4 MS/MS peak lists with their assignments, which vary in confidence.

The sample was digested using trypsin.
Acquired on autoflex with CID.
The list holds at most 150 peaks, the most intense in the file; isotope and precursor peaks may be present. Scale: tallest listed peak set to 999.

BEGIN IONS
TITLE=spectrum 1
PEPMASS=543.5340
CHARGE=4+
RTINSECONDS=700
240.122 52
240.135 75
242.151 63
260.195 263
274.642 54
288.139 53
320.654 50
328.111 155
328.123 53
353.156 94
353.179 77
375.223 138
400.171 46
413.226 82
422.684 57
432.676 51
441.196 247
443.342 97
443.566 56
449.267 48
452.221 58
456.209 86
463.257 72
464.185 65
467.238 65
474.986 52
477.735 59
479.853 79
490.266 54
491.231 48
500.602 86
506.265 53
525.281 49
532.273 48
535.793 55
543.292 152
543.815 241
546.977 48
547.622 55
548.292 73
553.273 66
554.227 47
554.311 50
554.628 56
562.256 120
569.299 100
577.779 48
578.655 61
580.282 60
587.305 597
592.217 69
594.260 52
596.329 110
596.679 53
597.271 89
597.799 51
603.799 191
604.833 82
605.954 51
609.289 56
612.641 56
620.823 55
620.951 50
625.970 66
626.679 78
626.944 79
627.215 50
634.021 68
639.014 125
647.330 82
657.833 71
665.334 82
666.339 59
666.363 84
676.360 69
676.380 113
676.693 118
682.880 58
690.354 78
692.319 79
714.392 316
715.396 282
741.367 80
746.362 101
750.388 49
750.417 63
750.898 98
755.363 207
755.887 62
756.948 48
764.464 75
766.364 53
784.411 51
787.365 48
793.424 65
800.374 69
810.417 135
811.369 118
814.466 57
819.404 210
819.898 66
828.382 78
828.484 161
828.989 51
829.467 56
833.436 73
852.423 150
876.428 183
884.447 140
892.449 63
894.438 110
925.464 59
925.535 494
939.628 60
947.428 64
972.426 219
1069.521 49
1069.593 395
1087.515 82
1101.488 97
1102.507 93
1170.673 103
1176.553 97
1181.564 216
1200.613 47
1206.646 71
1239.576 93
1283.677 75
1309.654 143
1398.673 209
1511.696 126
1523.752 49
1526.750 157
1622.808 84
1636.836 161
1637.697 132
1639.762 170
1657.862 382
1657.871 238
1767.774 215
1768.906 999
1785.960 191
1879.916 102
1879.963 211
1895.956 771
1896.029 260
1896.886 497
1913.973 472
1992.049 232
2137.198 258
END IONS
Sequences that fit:
* GSLQQGTHGVHGSPLKPDDIK	0.99
Precursor error: -2.8 ppm
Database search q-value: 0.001
Marked peaks:
240.135	b3-H2O
260.195	y2
328.111	internal PDD
353.156	internal GTHG
375.223	y3
441.196	internal PDDI
456.209	internal KPDD
500.602	y14^3+
553.273	b6-H2O
569.299	y5-H2O
580.282	b12^2+
587.305	y5
676.360	y19^3+
676.693	y19^3+ M+1
784.411	b16-NH3^2+
828.484	y7
884.447	y17-H2O^2+
925.535	y8
1069.593	y10
1206.646	y11
1657.862	y16
1768.906	y17-NH3
1895.956	y18-H2O
1913.973	y18

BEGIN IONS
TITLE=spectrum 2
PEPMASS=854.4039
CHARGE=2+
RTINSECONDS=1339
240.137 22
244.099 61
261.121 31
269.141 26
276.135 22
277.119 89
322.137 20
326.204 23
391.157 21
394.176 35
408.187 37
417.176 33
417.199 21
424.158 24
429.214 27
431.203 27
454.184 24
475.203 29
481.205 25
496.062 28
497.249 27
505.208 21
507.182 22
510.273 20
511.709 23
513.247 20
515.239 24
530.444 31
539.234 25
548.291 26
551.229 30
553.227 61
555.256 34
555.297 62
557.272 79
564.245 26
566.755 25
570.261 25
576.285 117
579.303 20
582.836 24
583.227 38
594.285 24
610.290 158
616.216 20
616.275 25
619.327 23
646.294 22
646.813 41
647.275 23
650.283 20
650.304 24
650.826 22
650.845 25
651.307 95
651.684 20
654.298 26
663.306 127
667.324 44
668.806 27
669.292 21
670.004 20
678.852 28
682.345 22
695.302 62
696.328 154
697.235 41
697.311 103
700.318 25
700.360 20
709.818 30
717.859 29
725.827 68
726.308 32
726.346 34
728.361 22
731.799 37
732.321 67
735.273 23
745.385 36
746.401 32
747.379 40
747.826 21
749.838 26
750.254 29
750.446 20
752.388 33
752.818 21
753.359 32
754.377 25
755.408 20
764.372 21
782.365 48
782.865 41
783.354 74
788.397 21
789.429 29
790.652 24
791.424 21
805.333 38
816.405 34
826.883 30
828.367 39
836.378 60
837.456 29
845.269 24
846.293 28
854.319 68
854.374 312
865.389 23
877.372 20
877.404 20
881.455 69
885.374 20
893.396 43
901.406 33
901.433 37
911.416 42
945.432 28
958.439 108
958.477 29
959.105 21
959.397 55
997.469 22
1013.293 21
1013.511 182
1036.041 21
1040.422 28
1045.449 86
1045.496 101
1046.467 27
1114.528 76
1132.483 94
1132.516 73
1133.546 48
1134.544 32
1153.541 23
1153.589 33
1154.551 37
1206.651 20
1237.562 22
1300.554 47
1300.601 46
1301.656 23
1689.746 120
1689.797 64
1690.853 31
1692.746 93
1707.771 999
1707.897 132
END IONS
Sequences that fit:
* FEISAM[Oxidation]PTFLFFQN	0.70
* something else	0.30
Marked peaks:
261.121	y2
277.119	b2
391.157	y3-NH3
408.187	y3
555.256	y4
651.307	y5-NH3
695.302	b6
728.361	b7-CH4SO
893.396	b8
1013.511	y8
1153.541	b10
1300.601	y11-H2O

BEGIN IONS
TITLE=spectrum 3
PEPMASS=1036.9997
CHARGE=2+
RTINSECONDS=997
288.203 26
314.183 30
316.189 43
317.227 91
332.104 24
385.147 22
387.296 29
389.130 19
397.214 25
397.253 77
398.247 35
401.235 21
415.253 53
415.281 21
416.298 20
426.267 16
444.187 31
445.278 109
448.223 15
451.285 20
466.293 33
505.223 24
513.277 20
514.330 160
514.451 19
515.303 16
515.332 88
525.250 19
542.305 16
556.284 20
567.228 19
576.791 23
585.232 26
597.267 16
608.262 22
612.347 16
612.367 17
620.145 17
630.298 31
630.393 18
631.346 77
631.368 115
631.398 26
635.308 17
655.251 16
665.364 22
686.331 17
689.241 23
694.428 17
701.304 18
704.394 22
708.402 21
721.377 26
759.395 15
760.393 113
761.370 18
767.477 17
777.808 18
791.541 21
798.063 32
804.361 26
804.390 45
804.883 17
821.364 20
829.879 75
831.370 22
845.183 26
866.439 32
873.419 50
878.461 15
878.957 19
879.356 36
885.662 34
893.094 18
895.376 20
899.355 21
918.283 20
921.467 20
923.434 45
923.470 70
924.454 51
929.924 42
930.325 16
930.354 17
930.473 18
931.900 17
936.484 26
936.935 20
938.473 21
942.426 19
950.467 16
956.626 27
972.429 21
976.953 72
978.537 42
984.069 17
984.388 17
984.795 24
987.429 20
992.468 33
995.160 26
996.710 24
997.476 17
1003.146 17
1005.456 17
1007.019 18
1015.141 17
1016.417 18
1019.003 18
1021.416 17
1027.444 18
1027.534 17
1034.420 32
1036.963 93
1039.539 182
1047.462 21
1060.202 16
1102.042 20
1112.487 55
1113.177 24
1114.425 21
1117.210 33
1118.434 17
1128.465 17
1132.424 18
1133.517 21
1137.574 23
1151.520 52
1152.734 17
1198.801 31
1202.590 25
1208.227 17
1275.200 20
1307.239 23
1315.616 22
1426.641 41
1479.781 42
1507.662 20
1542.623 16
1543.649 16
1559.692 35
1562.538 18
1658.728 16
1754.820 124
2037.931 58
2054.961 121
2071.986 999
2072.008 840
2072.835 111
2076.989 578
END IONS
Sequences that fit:
* TLTVVDEDNYYEWQGLK	0.90
Precursor error: +5.3 ppm
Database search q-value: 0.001
Marked peaks:
316.189	b3
397.253	b4-H2O
415.253	b4
445.278	y4
514.330	b5
515.332	b5 M+1
631.346	y5
760.393	y6
821.364	y13-NH3^2+
829.879	y13^2+
873.419	b8
923.470	y7
929.924	y15^2+
1133.517	b10-NH3
1315.616	y10
1426.641	y11-H2O
1542.623	y12-NH3
1559.692	y12
1658.728	y13

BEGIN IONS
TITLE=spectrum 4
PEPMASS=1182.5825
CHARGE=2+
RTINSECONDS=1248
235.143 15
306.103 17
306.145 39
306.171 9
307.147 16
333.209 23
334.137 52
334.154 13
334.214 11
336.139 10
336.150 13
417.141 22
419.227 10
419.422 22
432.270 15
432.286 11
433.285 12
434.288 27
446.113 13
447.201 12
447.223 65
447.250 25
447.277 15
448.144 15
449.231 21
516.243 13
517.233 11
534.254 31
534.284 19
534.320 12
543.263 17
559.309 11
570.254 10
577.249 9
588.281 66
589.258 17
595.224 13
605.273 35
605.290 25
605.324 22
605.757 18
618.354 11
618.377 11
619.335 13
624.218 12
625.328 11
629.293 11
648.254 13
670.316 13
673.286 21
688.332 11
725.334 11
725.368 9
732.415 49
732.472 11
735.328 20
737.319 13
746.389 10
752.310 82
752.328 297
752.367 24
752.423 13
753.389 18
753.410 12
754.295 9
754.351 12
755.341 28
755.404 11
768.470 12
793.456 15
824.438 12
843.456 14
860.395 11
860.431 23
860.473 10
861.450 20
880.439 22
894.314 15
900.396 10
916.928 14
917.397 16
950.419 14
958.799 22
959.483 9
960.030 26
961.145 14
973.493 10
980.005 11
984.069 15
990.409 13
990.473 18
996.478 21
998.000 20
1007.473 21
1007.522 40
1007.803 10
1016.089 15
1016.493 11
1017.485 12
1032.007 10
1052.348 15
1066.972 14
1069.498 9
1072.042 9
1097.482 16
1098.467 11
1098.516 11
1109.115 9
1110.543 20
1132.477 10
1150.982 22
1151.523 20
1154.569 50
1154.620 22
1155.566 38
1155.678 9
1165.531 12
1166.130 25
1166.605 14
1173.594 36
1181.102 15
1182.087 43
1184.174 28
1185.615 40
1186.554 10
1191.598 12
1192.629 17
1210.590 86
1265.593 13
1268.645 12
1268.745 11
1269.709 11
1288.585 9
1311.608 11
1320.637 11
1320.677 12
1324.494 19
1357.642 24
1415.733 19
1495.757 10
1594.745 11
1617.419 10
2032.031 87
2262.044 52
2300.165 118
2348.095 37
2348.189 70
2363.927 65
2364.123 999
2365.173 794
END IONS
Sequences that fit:
* [Carbamidomethyl]-FEISAM[Oxidation]PTFLFFQNGEVVSK	0.70
* something else	0.30
Marked peaks:
306.145	a2
307.147	a2 M+1
333.209	y3
334.137	b2
334.214	y3 M+1
419.227	a3
432.286	y4
447.223	b3
516.243	b4-H2O
534.254	b4
605.290	b5
618.354	y6
625.328	y11-H2O^2+
752.328	b6
860.431	y8
880.439	y15^2+
950.419	b8
959.483	y17^2+
990.473	y9-NH3
1007.522	y9
1069.498	a9
1097.482	b9
1154.569	y10
1155.566	y10 M+1
1173.594	prec-H2O^2+
1210.590	b10
1357.642	b11